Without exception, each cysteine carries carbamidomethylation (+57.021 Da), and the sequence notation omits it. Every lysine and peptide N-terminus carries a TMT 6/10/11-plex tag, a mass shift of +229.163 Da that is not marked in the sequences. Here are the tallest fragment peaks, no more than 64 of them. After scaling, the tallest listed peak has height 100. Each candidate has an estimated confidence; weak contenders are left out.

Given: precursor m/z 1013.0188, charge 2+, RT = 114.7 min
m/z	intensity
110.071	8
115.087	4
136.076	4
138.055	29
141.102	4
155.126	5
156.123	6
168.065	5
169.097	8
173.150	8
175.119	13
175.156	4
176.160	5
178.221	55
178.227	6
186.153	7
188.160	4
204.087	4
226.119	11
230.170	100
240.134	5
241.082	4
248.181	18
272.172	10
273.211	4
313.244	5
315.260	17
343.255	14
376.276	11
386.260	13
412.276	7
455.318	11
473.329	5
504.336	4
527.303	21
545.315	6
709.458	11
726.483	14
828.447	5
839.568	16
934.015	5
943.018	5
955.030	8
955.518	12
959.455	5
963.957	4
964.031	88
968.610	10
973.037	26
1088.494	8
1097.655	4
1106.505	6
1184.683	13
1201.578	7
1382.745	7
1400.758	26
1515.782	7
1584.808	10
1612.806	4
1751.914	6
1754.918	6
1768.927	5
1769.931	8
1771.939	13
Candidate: IS[+79.9663]DSESEELPKPR
Est. probability: 98%
Modifications: phosphorylation on S2; Chemical formula: C78[13C]8H144N19[15N]2O32P; Theoretical neutral mass: 2024.0233 Da; Matched intensity: 53%; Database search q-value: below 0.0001
Peak assignments: 230.170 (tag ion); 964.031 (precursor-H3PO4^2); 1400.758 (y10); 527.303 (b3-H3PO4); 315.260 (a1); 839.568 (y5); 343.255 (b1); 726.483 (y4); 175.119 (y1); 1184.683 (y8); 709.458 (y4-NH3); 1584.808 (y12-H3PO4); 968.610 (y6); 272.172 (y2); 1088.494 (b8-H3PO4); 412.276 (b2-H3PO4); 1515.782 (y11); 1201.578 (b9-H3PO4); 1382.745 (y10-H2O); 828.447 (b11-H3PO4^2); 959.455 (b7-H3PO4); 1097.655 (y7)

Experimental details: This sample is of Mus musculus origin. Experimental condition: strain: mouse embryonic fibroblasts; material: cells; medium: 25 mM glucose medium; extract: Fe-NTA phosphopeptide enrichment; mixed genotypes: IRE1 knockout and IRE1 knockout with IRE1-HA re-expression. Proteolysis: trypsin. The fragmentation method was HCD, and the measurements were made on Orbitrap Fusion Lumos.